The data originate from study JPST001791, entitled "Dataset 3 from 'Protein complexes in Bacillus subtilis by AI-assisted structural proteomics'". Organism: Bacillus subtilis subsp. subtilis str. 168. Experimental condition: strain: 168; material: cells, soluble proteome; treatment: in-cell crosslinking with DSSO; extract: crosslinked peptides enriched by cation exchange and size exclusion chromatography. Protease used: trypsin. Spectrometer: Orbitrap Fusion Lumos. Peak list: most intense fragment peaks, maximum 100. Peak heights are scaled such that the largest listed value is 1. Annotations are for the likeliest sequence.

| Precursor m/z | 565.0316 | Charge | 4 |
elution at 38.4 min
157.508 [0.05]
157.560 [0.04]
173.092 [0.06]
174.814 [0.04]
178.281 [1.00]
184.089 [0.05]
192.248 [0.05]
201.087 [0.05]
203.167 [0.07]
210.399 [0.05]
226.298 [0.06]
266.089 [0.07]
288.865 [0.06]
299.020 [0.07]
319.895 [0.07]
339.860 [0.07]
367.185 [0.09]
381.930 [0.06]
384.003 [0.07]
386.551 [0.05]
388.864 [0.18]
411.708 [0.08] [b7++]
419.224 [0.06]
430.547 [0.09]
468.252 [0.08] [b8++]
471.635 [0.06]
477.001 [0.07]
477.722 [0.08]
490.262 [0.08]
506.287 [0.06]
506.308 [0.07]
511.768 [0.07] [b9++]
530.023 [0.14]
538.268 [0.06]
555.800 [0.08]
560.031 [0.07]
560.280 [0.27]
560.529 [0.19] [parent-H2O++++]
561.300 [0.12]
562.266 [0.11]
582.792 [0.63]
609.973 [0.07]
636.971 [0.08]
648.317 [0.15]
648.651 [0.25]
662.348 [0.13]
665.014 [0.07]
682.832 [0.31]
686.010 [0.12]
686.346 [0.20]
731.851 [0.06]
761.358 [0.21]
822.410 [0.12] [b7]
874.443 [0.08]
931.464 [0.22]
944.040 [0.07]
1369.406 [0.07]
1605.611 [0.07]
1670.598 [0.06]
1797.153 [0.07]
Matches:
- LEHTINNLSASSENLTAAESR, probability 0.60
- another sequence or form, probability 0.40